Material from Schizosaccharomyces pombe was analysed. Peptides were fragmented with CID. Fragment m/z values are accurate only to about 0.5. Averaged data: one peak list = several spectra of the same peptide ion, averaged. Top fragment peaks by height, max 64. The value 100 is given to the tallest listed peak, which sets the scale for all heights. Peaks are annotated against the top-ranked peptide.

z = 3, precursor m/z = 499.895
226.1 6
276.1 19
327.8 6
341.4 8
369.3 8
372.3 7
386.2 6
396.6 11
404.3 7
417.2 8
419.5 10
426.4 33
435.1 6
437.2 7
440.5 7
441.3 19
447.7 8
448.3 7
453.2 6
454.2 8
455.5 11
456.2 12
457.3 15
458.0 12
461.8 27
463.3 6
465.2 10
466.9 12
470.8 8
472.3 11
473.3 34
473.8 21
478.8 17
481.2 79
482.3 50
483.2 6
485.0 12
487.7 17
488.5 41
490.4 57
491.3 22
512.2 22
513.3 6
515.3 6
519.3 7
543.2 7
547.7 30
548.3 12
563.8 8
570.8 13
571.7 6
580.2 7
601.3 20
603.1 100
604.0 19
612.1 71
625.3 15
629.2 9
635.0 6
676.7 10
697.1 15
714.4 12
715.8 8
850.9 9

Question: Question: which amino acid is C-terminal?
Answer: Lysine [K].

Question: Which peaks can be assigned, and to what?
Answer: 441.3 y3 +FM[+15.9949]K, 512.2 y4 +A, 625.3 y5 +L, 426.4 y7^2 +PE, 490.4 y8^2 +K, 547.7 y9^2 +D, 612.1 y10^2 +Q, 461.8 y11^3 +C[+57.0215], 276.1 b2 +DC[+57.0215], 404.3 b3 +Q, 519.3 b4 +D, 437.2 b7^2 +KPE, 603.1 b10^2 +LAF, 676.7 b11^2 +M[+15.9949], 386.2 b3-18, 629.2 b5-18, 513.3 y4 iso1

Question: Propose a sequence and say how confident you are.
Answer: DC[+57.0215]QDKPELAFM[+15.9949]K (0.99)

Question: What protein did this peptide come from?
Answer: Probable NAD-specific glutamate dehydrogenase (gdh2, Q9USN5), residues 662 to 673.

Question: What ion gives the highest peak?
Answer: For m/z 603.1, the assignment is b10^2: the first 10 residues (DCQDKPELAF), charge 2+.